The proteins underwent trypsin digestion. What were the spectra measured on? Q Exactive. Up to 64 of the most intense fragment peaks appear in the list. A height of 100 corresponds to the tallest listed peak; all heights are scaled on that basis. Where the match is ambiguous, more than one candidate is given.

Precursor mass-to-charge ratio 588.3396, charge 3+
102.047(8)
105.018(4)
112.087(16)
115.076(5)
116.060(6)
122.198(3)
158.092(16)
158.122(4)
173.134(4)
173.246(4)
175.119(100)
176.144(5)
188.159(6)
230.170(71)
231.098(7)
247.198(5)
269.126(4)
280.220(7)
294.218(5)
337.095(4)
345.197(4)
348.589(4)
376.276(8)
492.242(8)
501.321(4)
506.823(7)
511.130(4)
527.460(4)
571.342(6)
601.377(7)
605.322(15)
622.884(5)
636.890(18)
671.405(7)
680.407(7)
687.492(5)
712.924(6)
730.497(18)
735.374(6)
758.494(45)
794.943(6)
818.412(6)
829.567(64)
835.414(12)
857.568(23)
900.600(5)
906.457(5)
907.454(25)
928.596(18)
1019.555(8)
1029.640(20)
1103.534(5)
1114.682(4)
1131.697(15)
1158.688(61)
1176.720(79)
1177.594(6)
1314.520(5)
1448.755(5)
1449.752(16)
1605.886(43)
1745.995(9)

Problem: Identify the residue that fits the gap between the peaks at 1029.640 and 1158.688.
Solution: That is a gap of 129.048, so it matches glutamate (E) (residue mass 129.043).

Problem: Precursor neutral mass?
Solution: Computed: 1761.997 Da. Method: (m/z − 1.00728) × 3.

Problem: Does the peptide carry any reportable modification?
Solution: Yes, record a TMT 6/10/11-plex tag on the N-terminus and a TMT 6/10/11-plex tag on K1.

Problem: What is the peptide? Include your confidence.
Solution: {"(+229.16)-K(+229.16)GNVATEISTER": "99%"}

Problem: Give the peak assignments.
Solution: R-NH3 immonium at 112.087, y1-NH3 at 158.092, y1 at 175.119, cleaved tag at 230.170, int. TE at 231.098, b1^2+ at 294.218, y4 at 492.242, b7-NH3^2+ at 571.342, y5 at 605.322, a3 at 730.497, b3 at 758.494, b11^2+ at 794.943, a4 at 829.567, y7 at 835.414, b4 at 857.568, a5 at 900.600, y8 at 906.457, b5 at 928.596, b6 at 1029.640, b7 at 1158.688

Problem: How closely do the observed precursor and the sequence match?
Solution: Expected m/z 588.3403; deviation -1.2 ppm.